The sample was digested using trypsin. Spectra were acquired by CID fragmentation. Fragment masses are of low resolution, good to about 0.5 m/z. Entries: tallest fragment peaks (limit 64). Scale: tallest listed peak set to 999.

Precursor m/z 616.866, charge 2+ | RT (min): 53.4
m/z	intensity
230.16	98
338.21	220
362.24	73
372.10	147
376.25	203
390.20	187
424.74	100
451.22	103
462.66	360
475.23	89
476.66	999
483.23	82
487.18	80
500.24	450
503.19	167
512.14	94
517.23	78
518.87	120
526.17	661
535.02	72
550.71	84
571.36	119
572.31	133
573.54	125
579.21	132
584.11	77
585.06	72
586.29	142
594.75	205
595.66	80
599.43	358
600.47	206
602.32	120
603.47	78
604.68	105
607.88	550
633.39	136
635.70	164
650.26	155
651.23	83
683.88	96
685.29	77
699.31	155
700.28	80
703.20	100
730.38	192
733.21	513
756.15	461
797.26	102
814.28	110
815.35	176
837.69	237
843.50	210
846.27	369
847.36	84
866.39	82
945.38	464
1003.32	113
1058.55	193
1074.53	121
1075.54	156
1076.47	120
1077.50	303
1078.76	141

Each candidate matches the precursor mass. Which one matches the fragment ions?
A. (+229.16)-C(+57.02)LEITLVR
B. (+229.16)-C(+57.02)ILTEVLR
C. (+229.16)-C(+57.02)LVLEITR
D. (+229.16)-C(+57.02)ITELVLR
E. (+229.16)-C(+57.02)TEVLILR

The answer is D.

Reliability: high, 99%
Identified fragments: 500.24 is y4 | 730.38 is y6 | 843.50 is y7 | 390.20 is b1 | 503.19 is b2 | 733.21 is b4 | 846.27 is b5 | 945.38 is b6 | 1058.55 is b7 | 483.23 is y4-NH3 | 586.29 is b3-H2O | 362.24 is a1 | 475.23 is a2 | 607.88 is prec-H2O^2+ | 847.36 is b5 13C